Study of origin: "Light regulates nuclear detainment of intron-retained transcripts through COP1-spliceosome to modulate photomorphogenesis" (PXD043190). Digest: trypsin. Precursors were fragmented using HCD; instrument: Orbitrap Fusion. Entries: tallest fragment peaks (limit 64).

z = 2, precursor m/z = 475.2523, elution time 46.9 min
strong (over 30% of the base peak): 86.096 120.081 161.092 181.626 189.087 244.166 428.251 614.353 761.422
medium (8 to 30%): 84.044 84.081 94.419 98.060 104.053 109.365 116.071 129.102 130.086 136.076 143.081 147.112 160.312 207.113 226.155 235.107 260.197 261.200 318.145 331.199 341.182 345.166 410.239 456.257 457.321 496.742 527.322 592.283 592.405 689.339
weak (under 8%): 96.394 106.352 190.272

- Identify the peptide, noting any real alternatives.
  TSFSVPSPK, near certain

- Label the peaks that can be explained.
  m/z 120.081: immonium F
m/z 428.251: y4
m/z 244.166: y2
m/z 161.092: a2
m/z 761.422: y7
m/z 614.353: y6
m/z 189.087: b2
m/z 527.322: y5
m/z 410.239: y4-18
m/z 207.113: int. SF-28
m/z 235.107: int. SF
m/z 129.102: y1-18
m/z 226.155: y2-18
m/z 147.112: y1
m/z 331.199: y3
m/z 84.081: immonium K-17
m/z 318.145: b3-18
m/z 130.086: y1-17

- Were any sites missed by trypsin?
  None present.

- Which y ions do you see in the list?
  y1, y2, y3, y4, y5, y6 and y7.

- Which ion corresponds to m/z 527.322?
  The ion y5 accounts for m/z 527.322: the last 5 residues (VPSPK), charge 1+.